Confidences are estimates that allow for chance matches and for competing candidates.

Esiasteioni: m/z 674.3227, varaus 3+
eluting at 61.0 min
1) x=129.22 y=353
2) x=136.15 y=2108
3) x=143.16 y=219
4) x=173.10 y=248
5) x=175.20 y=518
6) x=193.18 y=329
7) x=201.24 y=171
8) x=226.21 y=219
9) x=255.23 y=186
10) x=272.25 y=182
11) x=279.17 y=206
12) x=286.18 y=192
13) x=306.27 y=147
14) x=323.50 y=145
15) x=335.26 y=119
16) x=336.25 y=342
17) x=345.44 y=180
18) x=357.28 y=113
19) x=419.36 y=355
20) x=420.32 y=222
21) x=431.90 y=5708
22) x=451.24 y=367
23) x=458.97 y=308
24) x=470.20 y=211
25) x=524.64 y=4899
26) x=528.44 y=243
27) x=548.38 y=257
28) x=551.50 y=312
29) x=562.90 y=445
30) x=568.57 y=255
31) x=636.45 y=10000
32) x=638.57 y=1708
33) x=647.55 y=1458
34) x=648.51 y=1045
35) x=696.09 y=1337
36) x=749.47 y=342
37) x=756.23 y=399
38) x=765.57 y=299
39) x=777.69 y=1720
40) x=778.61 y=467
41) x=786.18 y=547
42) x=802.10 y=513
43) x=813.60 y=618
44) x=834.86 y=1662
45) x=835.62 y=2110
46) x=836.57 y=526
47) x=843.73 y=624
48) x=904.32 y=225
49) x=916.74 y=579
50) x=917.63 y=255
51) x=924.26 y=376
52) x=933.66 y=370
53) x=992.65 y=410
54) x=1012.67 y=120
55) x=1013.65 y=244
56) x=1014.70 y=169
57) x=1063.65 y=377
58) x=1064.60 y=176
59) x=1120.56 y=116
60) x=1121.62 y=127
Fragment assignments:
y1 +R	175.20
y3 +FP	419.36
y4 +E	548.38
y5 +V	647.55
y7 +LR	916.74
y10^3 +GYR	431.90
y12^3 +YD	524.64
y13^2 +D	843.73
y15^3 +GY	636.45
b2 +DG	173.10
b3 +Y	336.25
b4 +D	451.24
b13^2	802.10
b15^2 +FP	924.26
y13-H2O^2 or y13-NH3^2	834.86
Imm-Y	136.15
y7 13C	917.63
Putative peptide: DGYDYDGYRLRVEFPR [99%]
PTMs: none; Calculated mass: 2019.9439 Da; Share of listed intensity explained: 62%; Taxon: Homo sapiens; Neutral mass: 2019.946 Da; Order taken from the database: Y5-D6, G7-R9, L10-R11, F14-P15

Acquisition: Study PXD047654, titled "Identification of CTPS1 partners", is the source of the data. Biological source: Homo sapiens. Experimental condition: strain: HEK293T; material: cells; extract: GFP-Trap immunoprecipitate, on-bead tryptic digest. The peptides come from proteins digested with trypsin. Fragmentation was carried out by HCD, with Orbitrap Fusion as the instrument. Fragment m/z values are accurate only to about 0.5.